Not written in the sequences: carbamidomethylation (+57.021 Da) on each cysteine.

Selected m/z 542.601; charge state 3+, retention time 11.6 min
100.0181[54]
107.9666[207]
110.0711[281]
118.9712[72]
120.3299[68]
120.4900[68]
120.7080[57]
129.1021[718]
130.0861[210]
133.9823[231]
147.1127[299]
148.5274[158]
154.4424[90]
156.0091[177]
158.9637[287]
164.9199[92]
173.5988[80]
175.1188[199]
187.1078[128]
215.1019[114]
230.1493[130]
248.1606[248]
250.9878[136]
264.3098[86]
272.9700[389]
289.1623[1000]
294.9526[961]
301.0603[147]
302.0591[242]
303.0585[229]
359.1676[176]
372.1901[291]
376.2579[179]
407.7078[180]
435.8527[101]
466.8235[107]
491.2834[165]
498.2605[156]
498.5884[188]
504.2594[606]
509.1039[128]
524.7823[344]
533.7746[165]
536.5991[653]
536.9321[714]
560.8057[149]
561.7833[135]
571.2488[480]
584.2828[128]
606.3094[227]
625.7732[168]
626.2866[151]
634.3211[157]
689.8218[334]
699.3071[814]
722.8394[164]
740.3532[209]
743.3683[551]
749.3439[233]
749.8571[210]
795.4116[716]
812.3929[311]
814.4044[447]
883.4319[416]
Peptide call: DSRPDQIAHDDKTK [very high]
Modified residues: none; Bonds covered: 11 of 13; Neutral mass: 1624.781 Da
Peak identities:
* 110.0711 = H immonium
* 129.1021 = y1-H2O
* 130.0861 = y1-NH3
* 147.1127 = y1
* 230.1493 = y2-H2O
* 248.1606 = y2
* 359.1676 = b3
* 372.1901 = y6²⁺
* 376.2579 = y3
* 407.7078 = y7²⁺
* 491.2834 = y4
* 504.2594 = y13³⁺
* 536.5991 = prec-H2O³⁺
* 536.9321 = prec-NH3³⁺
* 571.2488 = b5
* 606.3094 = y5
* 625.7732 = b11²⁺
* 634.3211 = y11²⁺
* 689.8218 = b12²⁺
* 699.3071 = b6
* 740.3532 = b13²⁺
* 743.3683 = y6
* 812.3929 = b7
* 814.4044 = y7
* 883.4319 = b8

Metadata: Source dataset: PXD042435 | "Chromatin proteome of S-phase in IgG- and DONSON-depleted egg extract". The sample under study is from Xenopus laevis. Conditions of this sample: material: egg extract replicating chromatin; fraction: band 05. Protease: trypsin. Tandem mass spectra were obtained on Orbitrap Fusion Lumos.